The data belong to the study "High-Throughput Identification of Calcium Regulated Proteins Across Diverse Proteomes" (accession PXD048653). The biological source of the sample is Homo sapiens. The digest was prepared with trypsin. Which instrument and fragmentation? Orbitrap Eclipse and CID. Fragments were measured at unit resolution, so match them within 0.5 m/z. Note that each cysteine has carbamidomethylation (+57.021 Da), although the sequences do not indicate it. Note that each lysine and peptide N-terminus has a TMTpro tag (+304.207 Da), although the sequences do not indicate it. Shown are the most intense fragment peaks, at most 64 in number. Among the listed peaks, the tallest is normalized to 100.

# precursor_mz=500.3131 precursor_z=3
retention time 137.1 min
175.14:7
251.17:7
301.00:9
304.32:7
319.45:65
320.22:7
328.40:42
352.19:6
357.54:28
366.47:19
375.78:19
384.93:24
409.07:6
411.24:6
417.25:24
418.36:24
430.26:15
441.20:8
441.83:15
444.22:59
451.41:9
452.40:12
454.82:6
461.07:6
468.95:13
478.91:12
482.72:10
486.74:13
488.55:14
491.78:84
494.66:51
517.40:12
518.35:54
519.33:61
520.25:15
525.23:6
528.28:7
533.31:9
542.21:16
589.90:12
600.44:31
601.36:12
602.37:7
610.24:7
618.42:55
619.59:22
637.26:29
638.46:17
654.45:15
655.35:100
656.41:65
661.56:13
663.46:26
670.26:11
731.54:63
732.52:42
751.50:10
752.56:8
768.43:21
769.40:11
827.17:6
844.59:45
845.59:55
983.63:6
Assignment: LVTLLHTLER, 99%
Modified residues: only the fixed ones | Elemental formula: C62[13C]7H120N16[15N]2O18 | Calculated monoisotopic mass: 1497.9204 Da | Bonds covered: 8 of 9 | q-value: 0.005 | From protein: Acetyl-CoA acetyltransferase, cytosolic (ACAT2, Q9BWD1) | Taxon: Homo sapiens | Precursor neutral mass: 1497.917 Da | Peptide ends: one end was not made by the enzyme
Fragment assignments:
| m/z | ion |
|---|---|
| 175.14 | y1 |
| 304.32 | y2 |
| 328.40 | y5++ |
| 375.78 | y6-H2O++ |
| 384.93 | y6++ |
| 417.25 | y3 |
| 441.20 | y7++ |
| 491.78 | y8++ or b6++ |
| 494.66 | precursor-H2O+++ |
| 517.40 | b2 |
| 518.35 | y4 |
| 542.21 | b7++ |
| 600.44 | b3-H2O |
| 601.36 | b3-H2O isotope |
| 618.42 | b3 |
| 619.59 | b3 isotope |
| 655.35 | y5 |
| 731.54 | b4 |
| 768.43 | y6 |
| 769.40 | y6 isotope |
| 844.59 | b5 |